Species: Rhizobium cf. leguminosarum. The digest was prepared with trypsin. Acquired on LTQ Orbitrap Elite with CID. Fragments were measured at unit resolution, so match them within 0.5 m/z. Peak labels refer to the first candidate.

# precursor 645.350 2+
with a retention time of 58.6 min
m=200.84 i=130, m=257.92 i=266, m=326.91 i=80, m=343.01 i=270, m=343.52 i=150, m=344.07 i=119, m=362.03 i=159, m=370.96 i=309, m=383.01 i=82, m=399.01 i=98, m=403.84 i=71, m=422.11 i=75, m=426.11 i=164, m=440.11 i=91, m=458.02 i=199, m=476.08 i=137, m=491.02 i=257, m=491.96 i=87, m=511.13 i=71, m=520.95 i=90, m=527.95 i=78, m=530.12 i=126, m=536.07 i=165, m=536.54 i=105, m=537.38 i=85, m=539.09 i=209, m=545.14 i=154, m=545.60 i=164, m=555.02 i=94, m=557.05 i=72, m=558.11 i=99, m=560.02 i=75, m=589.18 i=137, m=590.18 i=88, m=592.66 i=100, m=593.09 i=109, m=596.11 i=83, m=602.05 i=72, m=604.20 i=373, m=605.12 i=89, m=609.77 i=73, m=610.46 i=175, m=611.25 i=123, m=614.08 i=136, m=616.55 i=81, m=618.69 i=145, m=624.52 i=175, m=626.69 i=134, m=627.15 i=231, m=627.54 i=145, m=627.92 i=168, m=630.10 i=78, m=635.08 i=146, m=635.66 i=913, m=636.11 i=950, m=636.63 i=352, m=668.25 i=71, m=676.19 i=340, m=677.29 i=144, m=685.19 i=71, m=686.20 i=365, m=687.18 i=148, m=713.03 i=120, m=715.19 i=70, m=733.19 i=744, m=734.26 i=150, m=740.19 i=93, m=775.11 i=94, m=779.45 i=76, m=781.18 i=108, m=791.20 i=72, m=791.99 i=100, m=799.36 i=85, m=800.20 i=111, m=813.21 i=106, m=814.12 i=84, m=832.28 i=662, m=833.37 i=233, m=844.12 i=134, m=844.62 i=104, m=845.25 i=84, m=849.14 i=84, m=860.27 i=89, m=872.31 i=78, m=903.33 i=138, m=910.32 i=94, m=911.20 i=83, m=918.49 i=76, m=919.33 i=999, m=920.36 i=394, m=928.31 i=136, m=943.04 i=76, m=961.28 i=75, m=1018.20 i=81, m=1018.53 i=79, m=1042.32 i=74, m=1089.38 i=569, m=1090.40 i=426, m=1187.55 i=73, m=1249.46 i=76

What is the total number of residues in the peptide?
Residues: 12.

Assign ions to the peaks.
919.33 y8; 636.11 prec-18^2; 733.19 y6; 832.28 y7; 1089.38 y10; 1090.40 y10 13C; 920.36 y8 13C; 604.20 y5; 686.20 b7; 370.96 b4; 343.01 a4; 257.92 b3; 491.02 y4; 833.37 y7 13C; 539.09 b6-18; 458.02 b5; 362.03 y3; 545.14 y10^2; 734.26 y6 13C; 687.18 b7 13C; 928.31 b9; 200.84 b2; 781.18 b8-18; 910.32 b9-18; 440.11 b5-18; 605.12 y5 13C; 491.96 y4 13C; 799.36 b8; 1042.32 b10; 557.05 b6; 668.25 b7-18; 715.19 y6-18

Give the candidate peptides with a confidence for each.
SLGLSVELENTK
Confidence in the match: confident
Next best: n/a

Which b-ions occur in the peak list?
b2, b3, b4, b5, b6, b7, b8, b9 and b10.

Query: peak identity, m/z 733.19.
m/z 733.19, ion y6, the last 6 residues (ELENTK), charge 1+.

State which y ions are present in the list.
y3, y4, y5, y6, y7, y8 and y10.

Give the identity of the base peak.
The peak at m/z 919.33 is y8: the last 8 residues (SVELENTK), charge 1+.